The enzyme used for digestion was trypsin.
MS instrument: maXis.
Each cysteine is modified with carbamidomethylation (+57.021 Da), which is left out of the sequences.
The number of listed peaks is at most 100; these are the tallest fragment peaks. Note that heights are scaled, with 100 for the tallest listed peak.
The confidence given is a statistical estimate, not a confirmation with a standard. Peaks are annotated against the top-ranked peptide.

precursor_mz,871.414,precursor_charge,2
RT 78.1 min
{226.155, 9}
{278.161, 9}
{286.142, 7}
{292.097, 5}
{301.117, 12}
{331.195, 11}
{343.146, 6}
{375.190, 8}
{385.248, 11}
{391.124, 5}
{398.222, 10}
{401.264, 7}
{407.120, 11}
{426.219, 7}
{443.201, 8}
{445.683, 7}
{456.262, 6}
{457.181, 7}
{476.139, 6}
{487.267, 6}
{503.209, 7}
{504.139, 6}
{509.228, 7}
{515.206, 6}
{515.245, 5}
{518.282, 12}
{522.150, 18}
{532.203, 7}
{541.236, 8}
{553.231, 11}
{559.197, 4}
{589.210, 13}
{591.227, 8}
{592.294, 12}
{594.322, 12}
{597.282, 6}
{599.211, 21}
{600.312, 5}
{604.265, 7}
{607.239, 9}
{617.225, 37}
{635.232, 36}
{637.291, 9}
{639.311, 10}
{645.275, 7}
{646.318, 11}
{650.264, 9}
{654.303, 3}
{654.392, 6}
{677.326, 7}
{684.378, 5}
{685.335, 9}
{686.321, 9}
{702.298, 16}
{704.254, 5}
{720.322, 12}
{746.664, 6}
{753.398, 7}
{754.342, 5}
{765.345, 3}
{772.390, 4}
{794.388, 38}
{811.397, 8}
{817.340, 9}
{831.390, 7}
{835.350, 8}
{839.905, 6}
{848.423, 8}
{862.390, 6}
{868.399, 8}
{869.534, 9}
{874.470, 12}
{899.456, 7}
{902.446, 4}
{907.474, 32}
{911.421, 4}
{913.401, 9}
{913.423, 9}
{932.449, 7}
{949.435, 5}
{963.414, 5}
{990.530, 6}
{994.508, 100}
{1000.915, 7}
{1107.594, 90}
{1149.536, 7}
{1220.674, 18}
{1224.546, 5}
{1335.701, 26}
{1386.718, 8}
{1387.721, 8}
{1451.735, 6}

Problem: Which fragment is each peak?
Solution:
y4 518.282
y6 794.388
y7 907.474
y8 994.508
y9 1107.594
y10 1220.674
y11 1335.701
b3 292.097
b4 407.120
b5 522.150
b6 635.232
b8 835.350
b11 1224.546
b5-H2O 504.139
b6-H2O 617.225
b8-H2O 817.340
a6 607.239

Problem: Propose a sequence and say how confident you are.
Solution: GSM[Oxidation]DDILSIFEELEK (prob. 99%)